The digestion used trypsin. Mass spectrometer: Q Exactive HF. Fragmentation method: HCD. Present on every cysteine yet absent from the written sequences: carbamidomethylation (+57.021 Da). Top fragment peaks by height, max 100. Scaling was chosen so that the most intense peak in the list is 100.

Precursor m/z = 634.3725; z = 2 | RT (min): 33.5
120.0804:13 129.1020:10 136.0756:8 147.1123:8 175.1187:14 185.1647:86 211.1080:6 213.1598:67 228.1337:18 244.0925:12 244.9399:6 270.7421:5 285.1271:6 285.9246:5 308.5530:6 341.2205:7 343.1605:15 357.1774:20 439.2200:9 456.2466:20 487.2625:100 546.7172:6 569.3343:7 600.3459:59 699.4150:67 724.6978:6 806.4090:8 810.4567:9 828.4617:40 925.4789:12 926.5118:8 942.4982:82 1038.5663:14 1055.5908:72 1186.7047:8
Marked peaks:
m/z 487.2625: y(5)
m/z 185.1647: a(2)
m/z 942.4982: y(9)
m/z 1055.5908: y(10)
m/z 213.1598: b(2)
m/z 699.4150: y(7)
m/z 600.3459: y(6)
m/z 828.4617: y(8)
m/z 357.1774: int(LNE)
m/z 456.2466: int(LNEV)
m/z 228.1337: int(LN)
m/z 343.1605: int(NEV)
m/z 175.1187: y(1)
m/z 1038.5663: y(10)-NH3
m/z 244.0925: int(NE)
m/z 925.4789: y(9)-NH3
m/z 810.4567: y(8)-H2O
m/z 569.3343: b(5)
m/z 341.2205: int(ILN)
Possible peptides:
  VILNEVLPSGAR (very high)
Modified residues: none
Theoretical neutral mass: 1266.7296 Da
Bond coverage: 7 of 11
Order not shown by the fragments: V1-I2, P8-A11